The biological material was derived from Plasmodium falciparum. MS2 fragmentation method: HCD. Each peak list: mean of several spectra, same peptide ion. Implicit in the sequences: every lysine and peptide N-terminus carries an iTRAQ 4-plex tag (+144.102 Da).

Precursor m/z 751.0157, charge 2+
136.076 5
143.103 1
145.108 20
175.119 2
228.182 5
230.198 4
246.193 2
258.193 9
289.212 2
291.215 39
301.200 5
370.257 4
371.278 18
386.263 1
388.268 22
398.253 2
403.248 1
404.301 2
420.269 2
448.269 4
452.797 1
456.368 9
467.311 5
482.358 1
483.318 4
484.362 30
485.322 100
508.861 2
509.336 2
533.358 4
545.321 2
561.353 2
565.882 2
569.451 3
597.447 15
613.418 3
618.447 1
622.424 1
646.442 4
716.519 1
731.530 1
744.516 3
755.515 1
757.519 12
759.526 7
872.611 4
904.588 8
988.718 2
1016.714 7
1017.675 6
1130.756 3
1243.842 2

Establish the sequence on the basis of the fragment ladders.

For precursor m/z 751.0157 and charge 2+: neutral mass 1500.017 Da.

Beginning at water plus a proton (19.018), read the y ions from the C-terminus:
y1 291.215: +272.197 = K(+144.10)
y2 388.268: +97.053 = P
y3 485.322: +97.054 = P
y4 757.519: +272.197 = K(+144.10)
y5 904.588: +147.069 = F
y6 1017.675: +113.087 = L/I
y7 1130.756: +113.081 = L/I
y8 1243.842: +113.086 = L/I
What remains between the final y ion and the whole peptide (MH+)? 257.18 = L/I with the terminal +144.10

Here is the b series, read from the N-terminus and starting from a proton (1.007):
b1 258.193: +257.186 = L/I with the terminal +144.10
b2 371.278: +113.085 = L/I
b3 484.362: +113.084 = L/I
b4 597.447: +113.085 = L/I
b5 744.516: +147.069 = F
b6 1016.714: +272.198 = K(+144.10)
Gap between the last b ion and the whole peptide (MH+, less water): 466.30 = a stretch of undetermined residues

Matched to ILLLFKPPK, 1500.017 Da calc. Caveat: nothing in these steps tells L from I.

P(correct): 99%
Peak assignments:
mz,ion
145.108,tag ion
230.198,a1
258.193,b1
291.215,y1
370.257,y2-H2O
371.278,b2
388.268,y2
420.269,internal-FK
452.797,y5²⁺
456.368,a3
467.311,y3-H2O
484.362,b3
485.322,y3
508.861,b6²⁺
509.336,y6²⁺
533.358,internal-LFK
565.882,y7²⁺
569.451,a4
597.447,b4
622.424,y8²⁺
646.442,internal-LLFK
716.519,a5
744.516,b5
757.519,y4
904.588,y5
988.718,a6
1016.714,b6
1017.675,y6
1130.756,y7
1243.842,y8